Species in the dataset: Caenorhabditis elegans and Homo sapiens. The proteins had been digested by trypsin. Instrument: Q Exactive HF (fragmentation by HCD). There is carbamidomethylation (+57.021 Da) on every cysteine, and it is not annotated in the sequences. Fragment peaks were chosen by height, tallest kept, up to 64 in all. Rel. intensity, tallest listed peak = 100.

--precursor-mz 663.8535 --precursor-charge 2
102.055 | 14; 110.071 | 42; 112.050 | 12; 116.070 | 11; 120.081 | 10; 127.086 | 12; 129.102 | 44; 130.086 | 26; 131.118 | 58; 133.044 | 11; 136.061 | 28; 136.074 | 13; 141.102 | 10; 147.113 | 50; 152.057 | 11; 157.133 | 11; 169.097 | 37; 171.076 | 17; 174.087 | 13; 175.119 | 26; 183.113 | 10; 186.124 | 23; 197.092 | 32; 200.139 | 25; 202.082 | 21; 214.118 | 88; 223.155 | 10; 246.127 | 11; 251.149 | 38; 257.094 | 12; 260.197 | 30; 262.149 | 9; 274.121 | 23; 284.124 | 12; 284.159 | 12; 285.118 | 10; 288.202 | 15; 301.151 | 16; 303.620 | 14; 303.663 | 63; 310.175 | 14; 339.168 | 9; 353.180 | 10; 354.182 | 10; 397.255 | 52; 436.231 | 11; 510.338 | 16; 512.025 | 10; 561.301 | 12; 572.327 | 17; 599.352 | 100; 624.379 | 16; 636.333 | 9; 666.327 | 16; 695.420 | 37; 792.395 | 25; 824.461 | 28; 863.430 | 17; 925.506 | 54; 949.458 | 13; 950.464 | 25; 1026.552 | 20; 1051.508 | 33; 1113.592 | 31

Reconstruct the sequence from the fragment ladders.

Precursor neutral mass is 1325.692 Da (m/z 663.8535, charge state 2+).

With water plus a proton (19.018) as the starting point, the y ladder from the C-terminus reads:
y1 147.113: +128.095 = K
y2 260.197: +113.084 = L/I
y3 397.255: +137.058 = H
y4 510.338: +113.083 = L/I
y5 624.379: +114.041 = N
y6 695.420: +71.041 = A
y7 824.461: +129.041 = E
y8 925.506: +101.045 = T
y9 1026.552: +101.046 = T
y10 1113.592: +87.040 = S
Interval from the last y ion to the full peptide (MH+): 213.11 = a gap, perhaps G + R, or N + V

b ladder, starting at 1.007 for a proton, read from the N-terminus:
b2 214.118: +213.111 = a gap, perhaps G + R, or N + V
b3 301.151: +87.033 = S

So far the sequence reads (213.111 Da)STTEANLHLK, with masses in place of the unread parts. Leu and Ile weigh the same, so both are written L.

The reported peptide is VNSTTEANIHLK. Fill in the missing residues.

213.111 = VN (calculated 213.111)
Total: 1325.694 Da calculated, 1325.692 Da from the precursor.

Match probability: 0.99
Peak assignments: 147.11: y1+; 260.20: y2+; 397.26: y3+; 510.34: y4+; 624.38: y5+; 695.42: y6+; 824.46: y7+; 925.51: y8+; 1026.55: y9+; 1113.59: y10+; 214.12: b2+; 301.15: b3+; 129.10: y1-H2O+; 130.09: y1-NH3+; 197.09: b2-NH3+; 284.12: b3-NH3+; 186.12: a2+; 436.23: int. ANIH; 102.06: Imm-E; 110.07: Imm-H